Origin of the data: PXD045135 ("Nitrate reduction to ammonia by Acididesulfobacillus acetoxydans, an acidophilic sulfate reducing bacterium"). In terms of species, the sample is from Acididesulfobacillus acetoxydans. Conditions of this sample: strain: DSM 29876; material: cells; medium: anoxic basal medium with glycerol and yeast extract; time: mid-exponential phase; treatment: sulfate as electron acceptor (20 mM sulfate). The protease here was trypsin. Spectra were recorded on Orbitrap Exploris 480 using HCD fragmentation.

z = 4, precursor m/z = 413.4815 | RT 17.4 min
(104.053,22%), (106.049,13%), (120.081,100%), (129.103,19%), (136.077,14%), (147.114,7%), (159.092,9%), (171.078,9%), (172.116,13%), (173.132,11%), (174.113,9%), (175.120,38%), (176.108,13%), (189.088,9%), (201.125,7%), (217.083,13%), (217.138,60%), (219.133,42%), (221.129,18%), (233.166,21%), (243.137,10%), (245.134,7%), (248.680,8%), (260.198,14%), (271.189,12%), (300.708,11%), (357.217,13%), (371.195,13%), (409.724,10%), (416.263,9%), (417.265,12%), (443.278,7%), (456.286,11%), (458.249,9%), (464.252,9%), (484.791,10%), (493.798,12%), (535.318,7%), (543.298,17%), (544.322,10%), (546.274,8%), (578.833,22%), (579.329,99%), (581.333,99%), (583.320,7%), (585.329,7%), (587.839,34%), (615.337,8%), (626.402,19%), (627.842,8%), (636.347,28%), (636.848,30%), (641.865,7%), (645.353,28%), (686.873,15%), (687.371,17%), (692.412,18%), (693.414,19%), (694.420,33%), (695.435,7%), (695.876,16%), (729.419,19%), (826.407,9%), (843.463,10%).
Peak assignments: immonium F = 120.08, internal-ST-H2O = 171.08, y1 = 175.12, internal-ST = 189.09, internal-TV = 201.13, internal-TD = 217.08, a2 = 233.17, y4++ = 300.71, y7++ = 443.28, y12+++ = 464.25, y8-H2O++ = 484.79, y8++ = 493.80, y9-H2O++ = 535.32, y9++ = 544.32, y10-H2O++ = 578.83, y10-NH3++ = 579.33, y10++ = 587.84, y11-H2O++ = 636.35, y11-H2O++ M+1 = 636.85, y11++ = 645.35, y12-H2O++ = 686.87, y12-NH3++ = 687.37, y12++ = 695.88
Best candidate: IFTDSTTVADRLRR
Certainty: 99%
Could also be: nothing close
Precursor mass error: +7.2 ppm; Protein match: Glycosyl transferase, family 1 (DEACI_0195, A0A8S0W677); Location: 137-150; Protein's organism: Acididesulfobacillus acetoxydans; Observed mass: 1649.897 Da; Residues the ladder does not order: I1-F2, V8-D10, R11-R13
Another precursor seems to contribute: IKDVIIENPEKDLK/4 at m/z 414.24, with y1 = 147.11, y2 = 260.20, b3 = 357.22, b4 = 456.29, y6 = 729.42, y7 = 843.46